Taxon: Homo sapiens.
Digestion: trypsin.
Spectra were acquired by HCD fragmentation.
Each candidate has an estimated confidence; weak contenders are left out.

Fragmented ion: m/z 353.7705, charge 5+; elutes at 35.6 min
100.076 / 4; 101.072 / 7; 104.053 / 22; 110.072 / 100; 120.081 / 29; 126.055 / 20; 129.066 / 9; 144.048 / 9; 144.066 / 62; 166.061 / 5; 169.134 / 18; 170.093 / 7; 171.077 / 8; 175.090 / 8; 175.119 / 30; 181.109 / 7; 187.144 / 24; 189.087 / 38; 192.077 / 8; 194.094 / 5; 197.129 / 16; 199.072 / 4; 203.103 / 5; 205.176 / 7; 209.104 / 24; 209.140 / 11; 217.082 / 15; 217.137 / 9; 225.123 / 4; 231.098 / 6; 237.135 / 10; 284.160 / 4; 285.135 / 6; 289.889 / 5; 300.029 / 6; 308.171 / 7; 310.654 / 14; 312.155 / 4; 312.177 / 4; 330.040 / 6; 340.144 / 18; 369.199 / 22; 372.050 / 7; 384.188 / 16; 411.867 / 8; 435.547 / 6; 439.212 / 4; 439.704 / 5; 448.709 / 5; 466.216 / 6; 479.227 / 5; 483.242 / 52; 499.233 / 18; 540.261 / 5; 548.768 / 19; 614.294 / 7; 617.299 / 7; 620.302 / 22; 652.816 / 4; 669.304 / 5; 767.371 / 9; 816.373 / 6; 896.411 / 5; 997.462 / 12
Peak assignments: {"y1 +R": 175.119, "y2 +H": 312.177, "y3 +G": 369.199, "y4 +N": 483.242, "y5 +H": 620.302, "y5 2+": 310.654, "y6 +F": 767.371, "y6 2+": 384.188, "y7 +E": 896.411, "y7 2+": 448.709, "y8 +T": 997.462, "y8 2+": 499.233, "y9 2+ +V": 548.768, "y10 2+ +H": 617.299, "y10 3+": 411.867, "y11 2+ +A": 652.816, "y11 3+": 435.547, "y12 3+ +M": 479.227, "b2 +DT": 217.082, "b6": 669.304, "b12 3+": 466.216, "y7-H2O 2+": 439.704, "b2-H2O": 199.072, "b3-H2O": 312.155, "a2": 189.087, "internal-AH-CO": 181.109, "internal-TE-CO": 203.103, "internal-AH": 209.104, "internal-HV-CO": 209.140, "internal-TE": 231.098, "internal-HV": 237.135, "internal-FH": 285.135, "internal-AHV": 308.171, "internal-MAH": 340.144, "internal-MAHV": 439.212, "imm(M)": 104.053, "imm(H)": 110.072, "imm(F)": 120.081}
Proposed peptide: DTIMAHVTEFHNGHR (confidence 99%)
Modified residues: none | Calculated mass: 1763.8162 Da | Matched intensity: 68% | Bond coverage: 13 of 14 | From protein: E3 SUMO-protein ligase ZNF451 (ZNF451, Q9Y4E5) | Measured neutral mass: 1763.816 Da